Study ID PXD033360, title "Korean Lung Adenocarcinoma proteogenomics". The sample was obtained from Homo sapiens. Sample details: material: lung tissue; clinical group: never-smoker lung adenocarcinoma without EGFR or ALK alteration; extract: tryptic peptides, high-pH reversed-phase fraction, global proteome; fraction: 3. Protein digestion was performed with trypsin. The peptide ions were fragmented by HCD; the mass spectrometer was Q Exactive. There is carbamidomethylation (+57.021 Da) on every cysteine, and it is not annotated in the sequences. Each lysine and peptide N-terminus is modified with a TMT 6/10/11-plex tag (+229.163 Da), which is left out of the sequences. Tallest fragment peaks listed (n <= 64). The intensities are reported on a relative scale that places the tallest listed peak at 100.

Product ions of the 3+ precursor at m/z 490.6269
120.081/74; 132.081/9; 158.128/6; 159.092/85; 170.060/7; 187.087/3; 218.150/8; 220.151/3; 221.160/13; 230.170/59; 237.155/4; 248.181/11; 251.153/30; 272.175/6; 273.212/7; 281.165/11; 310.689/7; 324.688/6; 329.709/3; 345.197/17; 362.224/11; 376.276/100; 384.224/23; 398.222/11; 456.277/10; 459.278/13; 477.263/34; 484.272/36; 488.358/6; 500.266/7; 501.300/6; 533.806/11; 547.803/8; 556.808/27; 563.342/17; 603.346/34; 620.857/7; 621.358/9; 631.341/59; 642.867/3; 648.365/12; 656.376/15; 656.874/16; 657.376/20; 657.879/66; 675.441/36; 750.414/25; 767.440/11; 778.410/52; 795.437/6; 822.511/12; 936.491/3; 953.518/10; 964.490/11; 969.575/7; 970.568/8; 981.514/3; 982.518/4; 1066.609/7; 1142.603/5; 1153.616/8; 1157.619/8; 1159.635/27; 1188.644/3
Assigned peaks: 376.28 [y1] | 159.09 [imm. W] | 120.08 [imm. F] | 230.17 [intact tag] | 631.34 [b3-17] | 778.41 [b4-17] | 675.44 [y3] | 484.27 [b2-17] | 251.15 [b2(2+)] | 563.34 [y6(2+)] | 345.20 [b1] | 648.37 [b3] | 822.51 [y4] | 398.22 [b4(2+)] | 767.44 [a4] | 964.49 [b5-17] | 953.52 [a5] | 547.80 [b6(2+)] | 969.58 [y5] | 501.30 [b2] | 324.69 [b3(2+)] | 795.44 [b4] | 982.52 [b5 M+1] | 329.71 [y3-17(2+)] | 981.51 [b5]
Peptide call: DRFFWLK (99%)
Modified residues: only the fixed ones
Chemical formula: C67[13C]8H110N14[15N]2O14
Monoisotopic mass: 1468.8597 Da
Precursor mass error: -0.5 ppm
Share of listed intensity explained: 57%
Backbone bonds with an ion: 6 of 6
Protein: Macrophage metalloelastase (MMP12, P39900)
Precursor neutral mass: 1468.859 Da
Residues whose order the peaks leave open: none